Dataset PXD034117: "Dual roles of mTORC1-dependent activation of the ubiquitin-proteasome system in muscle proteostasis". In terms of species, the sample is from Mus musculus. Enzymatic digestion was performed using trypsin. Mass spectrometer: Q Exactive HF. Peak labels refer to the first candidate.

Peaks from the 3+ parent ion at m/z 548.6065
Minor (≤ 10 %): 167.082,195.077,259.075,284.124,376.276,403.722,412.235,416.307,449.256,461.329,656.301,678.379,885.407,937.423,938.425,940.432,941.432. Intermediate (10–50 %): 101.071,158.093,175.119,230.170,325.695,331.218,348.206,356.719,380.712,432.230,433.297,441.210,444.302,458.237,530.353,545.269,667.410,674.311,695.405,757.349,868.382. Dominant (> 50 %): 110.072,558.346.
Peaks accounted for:
y1 +R 175.119
y4 +PGE 458.237
y5 +S 545.269
y6 +E 674.311
b1 +[TMT6plex]-T 331.218
b2 +I 444.302
b3 +N 558.346
b4 +H 695.405
b4²⁺ 348.206
b5²⁺ +Q 412.235
y1-NH3 158.093
y4-NH3 441.210
y6-H2O 656.301
y7-CH4SO 757.349
y8-CH4SO 885.407
b4-NH3 678.379
b5-NH3²⁺ 403.722
a2 416.307
a3 530.353
a4 667.410
internal PGE 284.124
imm(Q) 101.071
imm(H) 110.072
whole tag 230.170
Interpretation: [TMT6plex]-TINHQM[Oxidation]ESPGER
Posterior probability: 99%
Lower-ranked matches: n/a
Modifications: a TMT 6/10/11-plex tag on the N-terminus and oxidation on M6
Monoisotopic mass: 1642.7936 Da
Precursor mass error: +2.5 ppm
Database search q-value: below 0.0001
Protein: LIM and calponin homology domains-containing protein 1 (Limch1, Q3UH68)
Protein positions: 966-977
Order taken from the database: P9-E11